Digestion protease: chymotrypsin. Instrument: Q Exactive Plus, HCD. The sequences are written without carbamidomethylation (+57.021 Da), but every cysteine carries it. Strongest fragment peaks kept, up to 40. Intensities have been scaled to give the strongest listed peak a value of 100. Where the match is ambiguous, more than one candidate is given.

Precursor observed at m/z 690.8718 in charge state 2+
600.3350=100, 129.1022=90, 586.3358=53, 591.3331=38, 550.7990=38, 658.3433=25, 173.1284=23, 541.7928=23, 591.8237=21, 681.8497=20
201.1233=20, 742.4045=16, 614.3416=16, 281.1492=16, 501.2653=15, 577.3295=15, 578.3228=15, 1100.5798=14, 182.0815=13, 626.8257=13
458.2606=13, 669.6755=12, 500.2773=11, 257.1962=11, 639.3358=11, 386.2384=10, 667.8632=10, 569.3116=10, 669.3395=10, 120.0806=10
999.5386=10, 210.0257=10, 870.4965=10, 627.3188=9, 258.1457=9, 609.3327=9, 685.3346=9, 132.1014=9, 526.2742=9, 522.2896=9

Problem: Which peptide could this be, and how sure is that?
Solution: KKEDIQKETVY
Assignment confidence: 99%

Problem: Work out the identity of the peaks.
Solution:
y(1)	182.08
y(2)	281.15
y(5)	639.34
y(10)^2	626.83
b(2)	257.20
b(3)	386.24
b(4)	501.27
b(5)	614.34
b(6)	742.40
b(7)	870.50
b(8)	999.54
b(8)^2	500.28
b(9)	1100.58
b(9)^2	550.80
b(10)^2	600.34
b(9)-H2O^2	541.79
b(10)-H2O^2	591.33
b(10)-NH3^2	591.82
int(TV-CO)	173.13
int(TV)	201.12
int(KE)	258.15
int(KETV)	458.26